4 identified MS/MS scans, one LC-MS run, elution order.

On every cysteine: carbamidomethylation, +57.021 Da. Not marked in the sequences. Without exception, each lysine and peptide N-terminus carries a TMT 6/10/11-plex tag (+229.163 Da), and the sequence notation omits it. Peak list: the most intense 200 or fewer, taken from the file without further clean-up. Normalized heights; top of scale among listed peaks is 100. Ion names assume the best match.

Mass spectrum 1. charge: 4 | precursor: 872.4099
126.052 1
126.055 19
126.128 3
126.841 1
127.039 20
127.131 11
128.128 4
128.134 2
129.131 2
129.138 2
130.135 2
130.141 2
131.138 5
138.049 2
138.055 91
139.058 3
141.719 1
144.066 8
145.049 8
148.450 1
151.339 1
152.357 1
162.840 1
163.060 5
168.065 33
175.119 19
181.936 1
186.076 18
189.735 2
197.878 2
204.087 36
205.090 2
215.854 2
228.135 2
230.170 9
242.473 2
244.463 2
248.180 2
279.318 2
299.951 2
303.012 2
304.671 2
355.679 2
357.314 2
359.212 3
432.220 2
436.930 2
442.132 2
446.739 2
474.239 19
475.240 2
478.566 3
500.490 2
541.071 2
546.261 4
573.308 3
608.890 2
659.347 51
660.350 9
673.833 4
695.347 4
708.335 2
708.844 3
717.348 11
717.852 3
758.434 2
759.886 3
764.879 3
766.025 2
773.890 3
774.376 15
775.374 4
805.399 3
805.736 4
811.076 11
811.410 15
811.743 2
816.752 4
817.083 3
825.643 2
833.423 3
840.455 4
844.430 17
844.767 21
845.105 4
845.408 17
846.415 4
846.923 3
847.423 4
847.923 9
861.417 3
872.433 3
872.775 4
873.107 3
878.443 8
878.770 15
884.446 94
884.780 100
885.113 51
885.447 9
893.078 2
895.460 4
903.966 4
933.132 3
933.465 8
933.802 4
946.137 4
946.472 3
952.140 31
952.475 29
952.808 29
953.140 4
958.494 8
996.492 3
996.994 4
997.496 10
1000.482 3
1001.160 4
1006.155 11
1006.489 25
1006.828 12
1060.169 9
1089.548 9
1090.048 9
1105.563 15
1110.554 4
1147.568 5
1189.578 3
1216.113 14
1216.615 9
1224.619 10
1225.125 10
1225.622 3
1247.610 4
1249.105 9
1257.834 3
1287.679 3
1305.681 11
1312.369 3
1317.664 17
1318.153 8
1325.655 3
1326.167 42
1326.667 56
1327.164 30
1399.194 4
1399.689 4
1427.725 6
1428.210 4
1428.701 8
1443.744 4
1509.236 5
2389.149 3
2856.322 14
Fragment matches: 175.119 = y1, 432.220 = y3, 546.261 = y4, 659.347 = y5, 774.376 = y6, 845.408 = y7, 958.494 = y8, 1105.563 = y9, 1305.681 = y11, 359.212 = b1, 474.239 = b2, 573.308 = b3, 446.739 = b5^2+, 895.460 = b13^2+, 1287.679 = y11-H2O, 138.055 = oxonium HexNAc fragment, 144.066 = oxonium HexNAc fragment, 168.065 = oxonium HexNAc-2H2O, 186.076 = oxonium HexNAc-H2O, 204.087 = oxonium HexNAc, 816.752 = Y0^3+, 884.446 = Y1^3+, 933.132 = Y1+Fuc^3+, 952.140 = Y2^3+, 1006.155 = Y3^3+, 1060.169 = Y4^3+, 1224.619 = Y0^2+, 1326.167 = Y1^2+, 1399.194 = Y1+Fuc^2+, 228.135 = IN internal, 230.170 = cleaved tag, 126.128 = reporter, 127.131 = reporter, 128.128 = reporter, 128.134 = reporter, 129.131 = reporter, 129.138 = reporter, 130.135 = reporter, 130.141 = reporter, 131.138 = reporter, 139.058 = oxonium HexNAc fragment 13C, 205.090 = oxonium HexNAc 13C, 475.240 = b2 13C, 660.350 = y5 13C, 775.374 = y6 13C, 817.083 = Y0^3+ 13C, 846.415 = y7 13C, 884.780 = Y1^3+ 13C, 885.113 = Y1^3+ 13C2, 885.447 = Y1^3+ 13C3, 933.465 = Y1+Fuc^3+ 13C, 933.802 = Y1+Fuc^3+ 13C2, 952.475 = Y2^3+ 13C, 952.808 = Y2^3+ 13C2, 953.140 = Y2^3+ 13C3, 1006.489 = Y3^3+ 13C, 1006.828 = Y3^3+ 13C2, 1225.125 = Y0^2+ 13C, 1225.622 = Y0^2+ 13C2, 1326.667 = Y1^2+ 13C, 1327.164 = Y1^2+ 13C2, 1399.689 = Y1+Fuc^2+ 13C
Proposed peptide: EDVYRN[Glycan:HexNAc2Hex3Fuc1]HSIFLADINQER
Confidence: strong
Monoisotopic mass: 3485.6148 Da | Precursor mass error: -1.2 ppm | From protein: Palmitoyl-protein thioesterase 1 (PPT1, P50897) | Species: Homo sapiens

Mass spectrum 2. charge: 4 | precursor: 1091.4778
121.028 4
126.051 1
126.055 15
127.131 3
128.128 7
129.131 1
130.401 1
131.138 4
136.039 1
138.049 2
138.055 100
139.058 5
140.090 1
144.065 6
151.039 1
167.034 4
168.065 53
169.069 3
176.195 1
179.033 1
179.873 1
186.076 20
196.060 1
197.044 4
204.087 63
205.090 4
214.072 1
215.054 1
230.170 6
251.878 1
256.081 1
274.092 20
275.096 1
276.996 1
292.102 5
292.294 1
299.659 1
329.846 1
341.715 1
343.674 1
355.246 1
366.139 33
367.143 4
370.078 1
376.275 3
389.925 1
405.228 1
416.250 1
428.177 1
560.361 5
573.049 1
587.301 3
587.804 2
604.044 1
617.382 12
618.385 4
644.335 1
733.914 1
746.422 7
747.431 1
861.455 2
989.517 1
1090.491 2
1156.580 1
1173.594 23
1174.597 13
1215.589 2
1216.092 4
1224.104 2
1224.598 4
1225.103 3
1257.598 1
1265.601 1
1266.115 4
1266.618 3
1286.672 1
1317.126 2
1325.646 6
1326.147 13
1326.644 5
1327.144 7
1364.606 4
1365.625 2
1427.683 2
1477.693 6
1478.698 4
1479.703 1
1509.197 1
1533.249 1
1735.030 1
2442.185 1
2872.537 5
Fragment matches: 376.275 = y1, 560.361 = y3, 617.382 = y4, 746.422 = y5, 861.455 = y6, 989.517 = y7, 1173.594 = y9, 587.301 = y9^2+, 1286.672 = y10, 416.250 = b1, 644.335 = b3, 1257.598 = b9-NH3, 138.055 = oxonium HexNAc fragment, 144.065 = oxonium HexNAc fragment, 168.065 = oxonium HexNAc-2H2O, 186.076 = oxonium HexNAc-H2O, 204.087 = oxonium HexNAc, 274.092 = oxonium NeuAc-H2O, 292.102 = oxonium NeuAc, 366.139 = oxonium HexHexNAc, 1224.104 = Y0^2+, 1325.646 = Y1^2+, 428.177 = PSQD internal, 230.170 = cleaved tag, 127.131 = reporter, 128.128 = reporter, 129.131 = reporter, 131.138 = reporter, 139.058 = oxonium HexNAc fragment 13C, 169.069 = oxonium HexNAc-2H2O 13C, 205.090 = oxonium HexNAc 13C, 275.096 = oxonium NeuAc-H2O 13C, 367.143 = oxonium HexHexNAc 13C, 587.804 = y9^2+ 13C, 618.385 = y4 13C, 747.431 = y5 13C, 1174.597 = y9 13C, 1224.598 = Y0^2+ 13C, 1225.103 = Y0^2+ 13C2, 1326.147 = Y1^2+ 13C, 1326.644 = Y1^2+ 13C2, 1327.144 = Y1^2+ 13C3
Proposed peptide: WN[Glycan:HexNAc4Hex5NeuAc1]NTGCQALPSQDEGPSK at M+2
Confidence: strong
Monoisotopic mass: 4359.8723 Da | From protein: Polymeric immunoglobulin receptor (PIGR, P01833) | Species: Homo sapiens

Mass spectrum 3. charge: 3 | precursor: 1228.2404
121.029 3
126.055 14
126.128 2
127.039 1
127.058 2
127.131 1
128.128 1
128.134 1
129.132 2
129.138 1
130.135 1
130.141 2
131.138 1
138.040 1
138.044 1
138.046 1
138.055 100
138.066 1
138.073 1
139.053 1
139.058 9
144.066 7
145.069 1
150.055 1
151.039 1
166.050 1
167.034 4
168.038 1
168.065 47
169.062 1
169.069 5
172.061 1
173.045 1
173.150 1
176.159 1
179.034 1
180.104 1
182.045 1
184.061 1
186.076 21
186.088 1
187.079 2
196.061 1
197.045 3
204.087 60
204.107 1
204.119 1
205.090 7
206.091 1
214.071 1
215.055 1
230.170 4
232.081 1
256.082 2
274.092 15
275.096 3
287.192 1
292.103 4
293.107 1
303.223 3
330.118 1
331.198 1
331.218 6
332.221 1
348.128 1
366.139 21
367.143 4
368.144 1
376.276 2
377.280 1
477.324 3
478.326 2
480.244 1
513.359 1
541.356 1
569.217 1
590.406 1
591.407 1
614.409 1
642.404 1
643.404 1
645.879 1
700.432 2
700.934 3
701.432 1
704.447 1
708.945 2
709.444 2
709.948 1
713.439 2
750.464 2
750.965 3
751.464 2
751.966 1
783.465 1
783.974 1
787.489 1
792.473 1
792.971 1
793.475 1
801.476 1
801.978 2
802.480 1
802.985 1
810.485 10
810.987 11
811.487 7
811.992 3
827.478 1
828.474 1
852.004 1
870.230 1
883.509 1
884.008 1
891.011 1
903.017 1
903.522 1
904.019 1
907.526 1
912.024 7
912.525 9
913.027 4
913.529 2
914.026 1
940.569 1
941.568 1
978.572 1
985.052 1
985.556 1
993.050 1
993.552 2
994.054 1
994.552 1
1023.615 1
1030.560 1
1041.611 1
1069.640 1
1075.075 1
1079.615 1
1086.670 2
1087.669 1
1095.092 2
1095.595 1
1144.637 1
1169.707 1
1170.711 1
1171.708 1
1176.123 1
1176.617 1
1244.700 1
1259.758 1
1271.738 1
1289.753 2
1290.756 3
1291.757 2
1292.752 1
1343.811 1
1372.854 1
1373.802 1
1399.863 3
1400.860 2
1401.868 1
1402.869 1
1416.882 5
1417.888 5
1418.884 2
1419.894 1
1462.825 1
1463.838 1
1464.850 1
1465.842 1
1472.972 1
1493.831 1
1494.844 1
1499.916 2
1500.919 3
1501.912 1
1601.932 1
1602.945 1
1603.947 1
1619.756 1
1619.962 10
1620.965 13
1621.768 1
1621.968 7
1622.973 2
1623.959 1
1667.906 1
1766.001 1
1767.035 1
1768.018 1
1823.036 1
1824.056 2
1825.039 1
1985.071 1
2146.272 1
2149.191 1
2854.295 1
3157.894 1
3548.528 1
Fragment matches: 376.276 = y1, 477.324 = y2, 1086.670 = y8, 331.218 = b1, 541.356 = b3, 642.404 = b4, 713.439 = b5, 287.192 = y3-NH3^2+, 303.223 = a1, 614.409 = a4, 138.055 = oxonium HexNAc fragment, 144.066 = oxonium HexNAc fragment, 168.065 = oxonium HexNAc-2H2O, 186.076 = oxonium HexNAc-H2O, 204.087 = oxonium HexNAc, 366.139 = oxonium HexHexNAc, 708.945 = Y0^2+, 810.485 = Y1^2+, 912.024 = Y2^2+, 1416.882 = Y0, 1619.962 = Y1, 1823.036 = Y2, 186.088 = AN internal, 230.170 = cleaved tag, 126.128 = reporter, 127.131 = reporter, 128.128 = reporter, 128.134 = reporter, 129.132 = reporter, 129.138 = reporter, 130.135 = reporter, 130.141 = reporter, 131.138 = reporter, 145.069 = oxonium HexNAc fragment 13C, 169.069 = oxonium HexNAc-2H2O 13C, 187.079 = oxonium HexNAc-H2O 13C, 205.090 = oxonium HexNAc 13C, 206.091 = oxonium HexNAc 13C2, 332.221 = b1 13C, 367.143 = oxonium HexHexNAc 13C, 368.144 = oxonium HexHexNAc 13C2, 377.280 = y1 13C, 478.326 = y2 13C, 643.404 = b4 13C, 709.444 = Y0^2+ 13C, 709.948 = Y0^2+ 13C2, 810.987 = Y1^2+ 13C, 811.487 = Y1^2+ 13C2, 811.992 = Y1^2+ 13C3, 912.525 = Y2^2+ 13C, 913.027 = Y2^2+ 13C2, 913.529 = Y2^2+ 13C3, 1087.669 = y8 13C, 1417.888 = Y0 13C, 1418.884 = Y0 13C2, 1419.894 = Y0 13C3, 1620.965 = Y1 13C, 1621.968 = Y1 13C2, 1622.973 = Y1 13C3
Proposed peptide: TPLTANITK, glycosylated (about 2264 Da of glycan, composition uncertain), taking the precursor as the M+2 isotope peak
Confidence: strong

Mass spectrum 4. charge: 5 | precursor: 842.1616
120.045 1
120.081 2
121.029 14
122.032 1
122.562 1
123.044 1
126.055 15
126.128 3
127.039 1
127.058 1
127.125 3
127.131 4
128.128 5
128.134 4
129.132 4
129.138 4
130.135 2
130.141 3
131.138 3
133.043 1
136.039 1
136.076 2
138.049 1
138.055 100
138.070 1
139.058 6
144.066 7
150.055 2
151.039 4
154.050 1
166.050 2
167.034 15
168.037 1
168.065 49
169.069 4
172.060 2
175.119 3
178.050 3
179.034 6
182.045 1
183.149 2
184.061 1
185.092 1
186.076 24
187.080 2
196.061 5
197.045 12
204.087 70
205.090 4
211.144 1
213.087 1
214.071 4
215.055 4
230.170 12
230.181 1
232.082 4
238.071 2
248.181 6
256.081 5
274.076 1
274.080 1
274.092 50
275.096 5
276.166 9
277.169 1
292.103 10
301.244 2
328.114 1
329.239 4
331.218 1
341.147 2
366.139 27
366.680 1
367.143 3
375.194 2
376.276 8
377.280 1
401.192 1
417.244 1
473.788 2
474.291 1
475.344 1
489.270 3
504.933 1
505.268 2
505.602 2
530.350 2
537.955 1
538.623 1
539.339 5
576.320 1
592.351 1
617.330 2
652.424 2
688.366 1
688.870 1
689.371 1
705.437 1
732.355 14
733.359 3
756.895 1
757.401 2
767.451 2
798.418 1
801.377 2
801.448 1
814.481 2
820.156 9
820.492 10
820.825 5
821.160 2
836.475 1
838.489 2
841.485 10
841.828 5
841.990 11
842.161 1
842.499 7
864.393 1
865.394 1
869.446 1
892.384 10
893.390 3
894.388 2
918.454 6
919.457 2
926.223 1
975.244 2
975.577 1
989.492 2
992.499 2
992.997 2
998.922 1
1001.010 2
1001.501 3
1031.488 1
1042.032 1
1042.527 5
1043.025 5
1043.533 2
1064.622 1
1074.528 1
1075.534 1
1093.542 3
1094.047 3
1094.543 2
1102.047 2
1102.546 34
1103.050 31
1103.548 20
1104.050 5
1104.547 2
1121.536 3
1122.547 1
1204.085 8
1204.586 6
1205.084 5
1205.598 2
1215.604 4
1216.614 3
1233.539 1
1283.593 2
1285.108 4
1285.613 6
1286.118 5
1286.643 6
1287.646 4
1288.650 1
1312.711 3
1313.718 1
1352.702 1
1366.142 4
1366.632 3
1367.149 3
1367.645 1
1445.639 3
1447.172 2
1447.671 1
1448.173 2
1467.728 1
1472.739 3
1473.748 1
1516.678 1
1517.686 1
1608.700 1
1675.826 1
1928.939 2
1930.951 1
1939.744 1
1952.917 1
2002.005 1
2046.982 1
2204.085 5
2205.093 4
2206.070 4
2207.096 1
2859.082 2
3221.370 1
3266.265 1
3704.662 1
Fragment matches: 175.119 = y1, 276.166 = y2, 329.239 = b1, 489.270 = b2, 617.330 = b3, 732.355 = b4, 892.384 = b5, 1215.604 = b8, 1286.643 = b9, 301.244 = a1, 864.393 = a5, 138.055 = oxonium HexNAc fragment, 144.066 = oxonium HexNAc fragment, 168.065 = oxonium HexNAc-2H2O, 186.076 = oxonium HexNAc-H2O, 204.087 = oxonium HexNAc, 274.092 = oxonium NeuAc-H2O, 292.103 = oxonium NeuAc, 366.139 = oxonium HexHexNAc, 1001.010 = Y0^2+, 1102.546 = Y1^2+, 1204.085 = Y2^2+, 1285.108 = Y3^2+, 1366.142 = Y4^2+, 1447.172 = Y5^2+, 2204.085 = Y1, 183.149 = PL-CO internal, 211.144 = PL internal, 133.043 = C(cam) immonium, 230.170 = cleaved tag, 126.128 = reporter, 127.125 = reporter, 127.131 = reporter, 128.128 = reporter, 128.134 = reporter, 129.132 = reporter, 129.138 = reporter, 130.135 = reporter, 130.141 = reporter, 131.138 = reporter, 139.058 = oxonium HexNAc fragment 13C, 169.069 = oxonium HexNAc-2H2O 13C, 187.080 = oxonium HexNAc-H2O 13C, 205.090 = oxonium HexNAc 13C, 275.096 = oxonium NeuAc-H2O 13C, 277.169 = y2 13C, 367.143 = oxonium HexHexNAc 13C, 733.359 = b4 13C, 865.394 = a5 13C, 893.390 = b5 13C, 894.388 = b5 13C2, 1103.050 = Y1^2+ 13C, 1103.548 = Y1^2+ 13C2, 1104.050 = Y1^2+ 13C3, 1204.586 = Y2^2+ 13C, 1205.084 = Y2^2+ 13C2, 1216.614 = b8 13C, 1285.613 = Y3^2+ 13C, 1286.118 = Y3^2+ 13C2, 1287.646 = b9 13C, 1288.650 = b9 13C2, 1447.671 = Y5^2+ 13C, 1448.173 = Y5^2+ 13C2, 2205.093 = Y1 13C
Proposed peptide: VCQDCPLLAPLN[Glycan:HexNAc4Hex5NeuAc2]DTR at M+1
Confidence: strong
Monoisotopic mass: 4204.7747 Da | From protein: Alpha-2-HS-glycoprotein (AHSG, P02765) | Species: Homo sapiens

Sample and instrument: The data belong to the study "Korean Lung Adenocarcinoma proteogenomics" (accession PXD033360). Derived from Homo sapiens. Experimental condition: material: lung tissue; clinical group: never-smoker lung adenocarcinoma without EGFR or ALK alteration; extract: tryptic peptides, high-pH reversed-phase fraction, global proteome; fraction: 3. Protein cleavage by trypsin. Fragmentation was carried out by HCD, with Q Exactive as the instrument.